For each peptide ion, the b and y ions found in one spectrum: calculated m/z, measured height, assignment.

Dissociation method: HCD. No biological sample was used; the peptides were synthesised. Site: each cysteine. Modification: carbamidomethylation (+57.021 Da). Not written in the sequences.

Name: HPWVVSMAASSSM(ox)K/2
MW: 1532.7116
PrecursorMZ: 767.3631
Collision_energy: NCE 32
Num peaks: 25
147.113 11 y1
235.119 100 b2
294.148 9 y2
381.180 7 y3
421.198 5 b3
454.726 4 b8(2+)
468.212 6 y4
490.245 3 b9(2+)
520.267 5 b4
555.244 8 y5
619.335 3 b5
626.281 6 y6
697.319 7 y7
698.834 9 y13(2+)
706.367 1 b6
828.359 4 y8
837.408 2 b7
908.445 4 b8
915.391 16 y9
979.482 2 b9
1014.459 15 y10
1066.514 2 b10
1113.528 15 y11
1299.607 14 y12
1396.660 6 y13

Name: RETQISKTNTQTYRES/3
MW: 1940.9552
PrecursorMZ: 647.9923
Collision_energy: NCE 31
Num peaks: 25
258.132 8 b4(2+)
314.674 4 b5(2+)
358.190 8 b6(2+)
387.199 8 b3
391.194 12 y3
472.762 54 b8(2+)
515.257 62 b4
529.783 35 b9(2+)
554.257 27 y4
580.307 19 b10(2+)
614.302 19 y10(2+)
628.341 96 b5
644.336 8 b11(2+)
655.305 100 y5
657.818 12 y11(2+)
715.373 92 b6
783.363 77 y6
843.468 62 b7
884.411 81 y7
893.434 8 y15(2+)
944.516 8 b8
998.454 69 y8
1099.501 69 y9
1227.596 12 y10
1314.628 8 y11

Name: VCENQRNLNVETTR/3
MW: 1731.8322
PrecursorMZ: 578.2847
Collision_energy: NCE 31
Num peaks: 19
175.119 1 y1
260.106 13 b2
377.214 9 y3
451.201 5 b7(2+)
506.257 14 y4
507.743 2 b8(2+)
551.802 5 y9(2+)
564.764 4 b9(2+)
605.325 14 y5
615.831 9 y10(2+)
672.853 33 y11(2+)
719.368 14 y6
737.374 100 y12(2+)
817.389 97 y13(2+)
832.452 2 y7
901.394 2 b7
946.495 1 y8
1014.479 2 b8
1128.521 2 b9

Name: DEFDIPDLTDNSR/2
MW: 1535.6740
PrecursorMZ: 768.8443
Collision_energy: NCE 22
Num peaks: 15
245.077 10 b2
353.180 2 y6(2+)
376.194 4 y3
392.145 4 b3
459.220 5 y8(2+)
507.172 43 b4
592.269 12 y5
620.256 21 b5
646.810 8 y11(2+)
705.353 3 y6
820.380 3 y7
917.432 100 y8
1030.516 5 y9
1145.543 5 y10
1292.612 3 y11

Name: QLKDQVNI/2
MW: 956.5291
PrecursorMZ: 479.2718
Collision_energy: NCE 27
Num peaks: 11
132.102 53 y1
242.150 9 b2
246.145 100 y2
345.213 5 y3
413.725 38 b7(2+)
485.272 11 b4
613.330 28 b5
712.399 53 b6
716.394 30 y6
826.442 19 b7
829.478 11 y7

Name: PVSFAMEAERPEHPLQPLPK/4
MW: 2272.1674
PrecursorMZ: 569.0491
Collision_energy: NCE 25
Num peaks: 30
197.128 21 b2
244.166 12 y2
284.160 4 b3
396.753 29 y7(2+)
454.302 4 y4
494.566 4 b13(3+)
502.266 2 b5
504.616 4 y13(3+)
547.630 1 y14(3+)
564.612 5 b15(3+)
582.361 2 y5
591.310 4 y15(3+)
607.298 8 b16(3+)
614.989 8 y16(3+)
639.649 2 b17(3+)
656.380 1 y11(2+)
664.012 12 y17(3+)
672.816 2 b12(2+)
677.344 6 b18(3+)
693.023 100 y18(3+)
695.445 1 y6
720.902 1 y12(2+)
726.045 19 y19(3+)
741.346 18 b13(2+)
756.420 6 y13(2+)
792.498 6 y7
820.941 7 y14(2+)
886.462 8 y15(2+)
910.443 2 b16(2+)
921.980 13 y16(2+)

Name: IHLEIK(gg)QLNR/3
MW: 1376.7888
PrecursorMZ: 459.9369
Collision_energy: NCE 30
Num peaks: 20
175.119 17 y1
251.150 69 b2
265.656 2 y4(2+)
289.162 35 y2
364.234 23 b3
386.725 12 y5(2+)
402.246 76 y3
424.753 5 b6(2+)
443.267 9 y6(2+)
488.782 3 b7(2+)
493.277 48 b4
530.305 100 y4
564.330 7 y8(2+)
606.361 35 b5
632.860 20 y9(2+)
772.442 16 y5
848.499 2 b6
885.526 6 y6
976.557 2 b7
1014.569 6 y7

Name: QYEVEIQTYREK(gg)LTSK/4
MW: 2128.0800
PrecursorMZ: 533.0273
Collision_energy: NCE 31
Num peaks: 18
147.113 23 y1
234.145 10 y2
292.129 8 b2
335.193 11 y3
421.172 10 b3
488.283 4 y7(2+)
494.275 3 y11(3+)
520.240 11 b4
569.814 20 y8(2+)
570.312 10 y13(3+)
620.338 100 y9(2+)
649.283 22 b5
661.665 10 b15(3+)
667.681 13 y15(3+)
684.367 76 y10(2+)
740.910 18 y11(2+)
762.367 5 b6
805.431 8 y12(2+)

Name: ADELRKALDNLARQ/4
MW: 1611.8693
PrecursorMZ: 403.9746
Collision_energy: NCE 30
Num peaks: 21
147.076 6 y1
187.071 10 b2
244.153 3 y4(2+)
303.178 23 y2
316.114 4 b3
374.215 100 y3
392.719 3 b7(2+)
433.261 2 y11(3+)
449.261 7 b8(2+)
476.276 3 y12(3+)
487.299 16 y4
506.775 12 b9(2+)
514.618 10 y13(3+)
563.796 13 b10(2+)
585.299 3 b5
601.342 5 y5
649.389 1 y11(2+)
713.394 4 b6
716.369 2 y6
784.431 2 b7
897.515 3 b8

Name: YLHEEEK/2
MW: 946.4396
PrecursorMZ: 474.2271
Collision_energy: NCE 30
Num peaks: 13
147.113 26 y1
276.155 24 y2
277.155 12 b2
336.153 80 y5(2+)
336.653 12 b5(2+)
392.695 27 y6(2+)
405.198 7 y3
414.214 17 b3
534.241 28 y4
671.299 100 y5
672.299 37 b5
784.384 25 y6
801.341 7 b6

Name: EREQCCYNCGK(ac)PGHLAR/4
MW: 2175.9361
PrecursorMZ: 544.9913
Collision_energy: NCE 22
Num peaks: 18
346.515 6 y9(3+)
352.145 6 b5(2+)
384.529 7 y10(3+)
432.160 9 b6(2+)
438.884 8 y11(3+)
439.254 40 y8(2+)
492.227 6 y12(3+)
513.692 6 b7(2+)
519.269 74 y9(2+)
543.252 8 b4
570.714 19 b8(2+)
576.291 100 y10(2+)
650.373 32 y6
650.729 15 b9(2+)
657.822 46 y11(2+)
737.838 26 y12(2+)
863.313 24 b6
1026.377 5 b7